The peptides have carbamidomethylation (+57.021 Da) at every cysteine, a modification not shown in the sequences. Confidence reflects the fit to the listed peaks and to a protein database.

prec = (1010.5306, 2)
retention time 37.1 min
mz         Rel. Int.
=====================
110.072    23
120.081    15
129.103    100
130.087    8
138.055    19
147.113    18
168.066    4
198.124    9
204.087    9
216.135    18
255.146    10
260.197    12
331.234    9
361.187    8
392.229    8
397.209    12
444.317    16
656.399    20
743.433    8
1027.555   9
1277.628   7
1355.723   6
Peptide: SKGFSSASQIFHSPDLAIK (99%)
Mods: none
Elemental formula: C91H142N24O28
Monoisotopic mass: 2019.0425 Da
Precursor mass error: +2.0 ppm
Matched intensity: 86%
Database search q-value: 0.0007
Organism: Equus caballus
Order not shown by the fragments: S1-K2, G3-A7, S8-I10, F11-H12, P14-D15
Peak assignments: [(110.072, "Imm-H"), (120.081, "Imm-F"), (129.103, "y1-H2O"), (130.087, "y1-NH3"), (147.113, "y1"), (198.124, "b2-H2O"), (216.135, "b2"), (255.146, "b3-H2O"), (260.197, "y2"), (331.234, "y3"), (397.209, "internal PDLA"), (444.317, "y4"), (656.399, "y6"), (743.433, "y7"), (1027.555, "y9"), (1277.628, "b12"), (1355.723, "y12")]

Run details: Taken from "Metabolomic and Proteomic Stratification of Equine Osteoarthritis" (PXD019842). Species sampled: Equus caballus. Sample details: material: synovial fluid; extract: native (no depletion). Digestion enzyme: trypsin. The instrument was Q Exactive.